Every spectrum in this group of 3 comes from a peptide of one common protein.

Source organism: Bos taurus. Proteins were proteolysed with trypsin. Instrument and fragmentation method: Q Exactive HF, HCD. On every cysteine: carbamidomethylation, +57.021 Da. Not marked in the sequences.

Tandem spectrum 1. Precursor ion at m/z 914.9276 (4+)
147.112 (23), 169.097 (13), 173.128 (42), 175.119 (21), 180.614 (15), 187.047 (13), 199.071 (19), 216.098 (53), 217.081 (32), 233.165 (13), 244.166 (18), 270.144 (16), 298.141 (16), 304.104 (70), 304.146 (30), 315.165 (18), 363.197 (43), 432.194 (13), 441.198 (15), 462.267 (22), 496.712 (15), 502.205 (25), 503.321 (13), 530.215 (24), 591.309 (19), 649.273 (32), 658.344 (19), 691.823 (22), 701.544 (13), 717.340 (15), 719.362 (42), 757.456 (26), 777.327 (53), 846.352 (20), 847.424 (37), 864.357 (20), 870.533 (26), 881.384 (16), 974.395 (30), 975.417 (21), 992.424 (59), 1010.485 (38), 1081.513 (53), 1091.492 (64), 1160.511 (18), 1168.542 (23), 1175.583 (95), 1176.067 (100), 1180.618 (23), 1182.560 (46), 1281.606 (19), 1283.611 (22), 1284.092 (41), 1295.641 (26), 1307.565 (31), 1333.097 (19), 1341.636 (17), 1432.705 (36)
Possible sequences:
#1 SNHYFQSQVSEPSTDEIFQHLTAYQQEVSTR [firm]
Fragment matches: 1175.583 (y20²⁺), 1091.492 (b9), 992.424 (b8), 777.327 (b6), 216.098 (int. QS), 1081.513 (y9), 1182.560 (y10), 363.197 (y3), 719.362 (y6), 1010.485 (y8), 847.424 (y7), 1432.705 (y12), 649.273 (b5), 217.081 (int. SE), 1307.565 (b11), 974.395 (b8-H2O), 1295.641 (y11), 502.205 (b4), 462.267 (y4), 1283.611 (y22²⁺), 975.417 (b17²⁺), 175.119 (y1), 864.357 (b7), 846.352 (b7-H2O), 591.309 (y5), 199.071 (int. SE-H2O), 1160.511 (b10-H2O), 315.165 (int. SQV), 496.712 (b8²⁺)

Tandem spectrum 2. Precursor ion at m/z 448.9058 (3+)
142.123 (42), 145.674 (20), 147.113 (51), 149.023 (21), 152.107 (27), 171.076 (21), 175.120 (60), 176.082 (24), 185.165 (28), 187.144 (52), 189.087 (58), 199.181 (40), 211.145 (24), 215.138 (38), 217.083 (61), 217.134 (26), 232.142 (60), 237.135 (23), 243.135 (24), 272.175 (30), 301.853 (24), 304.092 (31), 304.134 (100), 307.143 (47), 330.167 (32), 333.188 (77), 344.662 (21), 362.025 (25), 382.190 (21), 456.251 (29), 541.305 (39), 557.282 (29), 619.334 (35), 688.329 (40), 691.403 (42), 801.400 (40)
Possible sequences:
#1 LTSELIMHICK [firm]
Fragment matches: 187.144 (a2), 147.113 (y1), 307.143 (y2), 801.400 (y6), 688.329 (y5), 215.138 (b2), 330.167 (int. SEL), 557.282 (y4), 382.190 (int. IMH), 344.662 (y5²⁺)

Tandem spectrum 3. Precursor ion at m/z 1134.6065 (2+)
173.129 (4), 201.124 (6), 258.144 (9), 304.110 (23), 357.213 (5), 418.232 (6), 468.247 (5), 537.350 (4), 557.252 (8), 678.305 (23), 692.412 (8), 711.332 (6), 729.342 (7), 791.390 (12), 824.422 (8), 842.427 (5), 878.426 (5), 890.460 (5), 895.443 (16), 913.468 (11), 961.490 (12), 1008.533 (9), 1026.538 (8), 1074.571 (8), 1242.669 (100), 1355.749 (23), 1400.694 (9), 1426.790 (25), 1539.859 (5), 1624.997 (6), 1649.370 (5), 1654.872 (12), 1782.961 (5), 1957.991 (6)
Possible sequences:
#1 SLGVEQDLALPAIAVIGDQSSGK [firm]
Fragment matches: 1242.669 (y13), 1426.790 (y15), 678.305 (y7), 1355.749 (y14), 895.443 (b9-H2O), 961.490 (y10), 791.390 (y8), 913.468 (b9), 258.144 (b3), 1008.533 (b10-H2O), 1074.571 (y11), 824.422 (b8-H2O), 1026.538 (b10), 729.342 (b7), 201.124 (b2), 711.332 (b7-H2O), 357.213 (b4), 890.460 (y9), 1782.961 (y18), 1539.859 (y16), 468.247 (b5-H2O), 842.427 (b8), 173.129 (a2)

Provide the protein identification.
Interferon-induced GTP-binding protein Mx1 (MX1, P79135).

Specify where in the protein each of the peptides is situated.
SLGVEQDLALPAIAVIGDQSSGK (50-72), LTSELIMHICK (316-326), SNHYFQSQVSEPSTDEIFQHLTAYQQEVSTR (547-577).

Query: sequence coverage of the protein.
The protein has 648 residues and they cover 65 of them (10%).